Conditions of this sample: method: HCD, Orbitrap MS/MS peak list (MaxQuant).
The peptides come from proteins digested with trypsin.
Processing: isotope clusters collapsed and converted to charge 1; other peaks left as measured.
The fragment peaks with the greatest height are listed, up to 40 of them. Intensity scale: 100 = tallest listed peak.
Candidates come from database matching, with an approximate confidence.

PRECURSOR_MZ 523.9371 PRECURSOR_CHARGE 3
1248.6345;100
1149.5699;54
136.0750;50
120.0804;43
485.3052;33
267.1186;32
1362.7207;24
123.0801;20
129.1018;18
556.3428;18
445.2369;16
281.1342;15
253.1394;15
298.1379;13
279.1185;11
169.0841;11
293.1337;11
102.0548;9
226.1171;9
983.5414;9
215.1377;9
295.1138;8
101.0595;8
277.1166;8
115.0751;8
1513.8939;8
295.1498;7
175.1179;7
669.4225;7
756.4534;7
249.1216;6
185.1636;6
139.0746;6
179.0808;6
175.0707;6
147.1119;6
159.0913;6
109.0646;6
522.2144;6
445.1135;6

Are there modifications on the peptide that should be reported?
Yes, record carbamidomethylation on C5.

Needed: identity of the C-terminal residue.
K, that is, lysine.

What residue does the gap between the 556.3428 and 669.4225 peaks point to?
For a gap of 113.0797, the match is leucine or isoleucine (L/I), with residue mass 113.0841.

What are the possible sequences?
FELTC[Carbamidomethyl]YSLAPQIK - 0.99

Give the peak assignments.
Y immonium at 136.0750; F immonium at 120.0804; y4+ at 485.3052; y1-H2O+ at 129.1018; y5+ at 556.3428; E immonium at 102.0548; b2+ at 277.1166; y6+ at 669.4225; y7+ at 756.4534; a2+ at 249.1216; y1+ at 147.1119

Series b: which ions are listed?
b2.